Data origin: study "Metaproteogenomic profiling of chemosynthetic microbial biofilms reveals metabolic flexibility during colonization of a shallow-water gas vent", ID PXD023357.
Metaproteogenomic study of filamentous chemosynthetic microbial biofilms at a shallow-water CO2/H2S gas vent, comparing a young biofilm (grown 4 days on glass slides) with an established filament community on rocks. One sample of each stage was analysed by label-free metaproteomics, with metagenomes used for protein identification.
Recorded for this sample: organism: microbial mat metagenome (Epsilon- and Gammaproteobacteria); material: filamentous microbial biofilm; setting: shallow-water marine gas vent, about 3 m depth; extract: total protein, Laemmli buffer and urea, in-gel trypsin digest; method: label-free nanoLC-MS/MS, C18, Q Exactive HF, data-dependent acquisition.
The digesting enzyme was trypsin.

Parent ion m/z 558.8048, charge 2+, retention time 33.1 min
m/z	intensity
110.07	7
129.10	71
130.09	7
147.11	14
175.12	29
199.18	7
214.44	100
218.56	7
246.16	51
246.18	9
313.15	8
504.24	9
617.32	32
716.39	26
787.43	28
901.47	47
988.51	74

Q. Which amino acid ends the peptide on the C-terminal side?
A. The residue is arginine (R).

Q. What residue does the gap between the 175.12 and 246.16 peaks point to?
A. The step is 71.04; alanine (A) has residue mass 71.04 and matches it.

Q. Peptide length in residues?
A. Residue count: 10.

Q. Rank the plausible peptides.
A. KSNAVIEEAR (99%)

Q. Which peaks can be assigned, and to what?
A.
- y1, 175.12
- y2, 246.16
- b3-17, 313.15
- y4, 504.24
- y5, 617.32
- y6, 716.39
- y7, 787.43
- y8, 901.47
- y9, 988.51

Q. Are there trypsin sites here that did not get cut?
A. The sequence shows 1: after K1.

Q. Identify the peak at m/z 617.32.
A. At m/z 617.32: y5, corresponding to the last 5 residues (IEEAR), charge 1+.